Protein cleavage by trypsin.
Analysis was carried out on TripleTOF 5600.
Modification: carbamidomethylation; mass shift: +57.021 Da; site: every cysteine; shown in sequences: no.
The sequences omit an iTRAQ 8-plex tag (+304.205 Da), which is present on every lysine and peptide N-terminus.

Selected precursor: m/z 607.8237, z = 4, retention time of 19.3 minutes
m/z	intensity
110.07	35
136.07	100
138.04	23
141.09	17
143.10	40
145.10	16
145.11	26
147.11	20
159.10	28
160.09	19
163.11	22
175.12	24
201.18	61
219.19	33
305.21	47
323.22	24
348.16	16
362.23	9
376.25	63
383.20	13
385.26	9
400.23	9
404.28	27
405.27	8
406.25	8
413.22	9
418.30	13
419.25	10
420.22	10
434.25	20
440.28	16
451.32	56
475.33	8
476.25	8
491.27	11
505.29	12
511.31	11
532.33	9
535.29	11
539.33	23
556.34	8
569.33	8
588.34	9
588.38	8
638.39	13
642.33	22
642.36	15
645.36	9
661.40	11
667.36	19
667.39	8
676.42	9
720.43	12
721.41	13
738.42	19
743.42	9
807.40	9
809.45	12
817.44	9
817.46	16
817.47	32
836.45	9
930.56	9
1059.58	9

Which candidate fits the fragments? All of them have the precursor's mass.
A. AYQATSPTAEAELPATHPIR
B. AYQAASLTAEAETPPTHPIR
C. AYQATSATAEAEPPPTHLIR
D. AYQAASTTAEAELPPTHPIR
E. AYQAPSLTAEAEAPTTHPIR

(D)
Count of matched b and y ions: 5 for A, 8 for B, 6 for C, 10 for D and 5 for E.

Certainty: 0.99
Assigned peaks:
175.12  y1
385.26  y3
720.43  y6
817.47  y7
930.56  y8
1059.58  y9
376.25  b1
667.36  b3
738.42  b4
809.45  b5
505.29  y4-NH3
400.23  y7-H2O++
511.31  a2
110.07  Imm-H
136.07  Imm-Y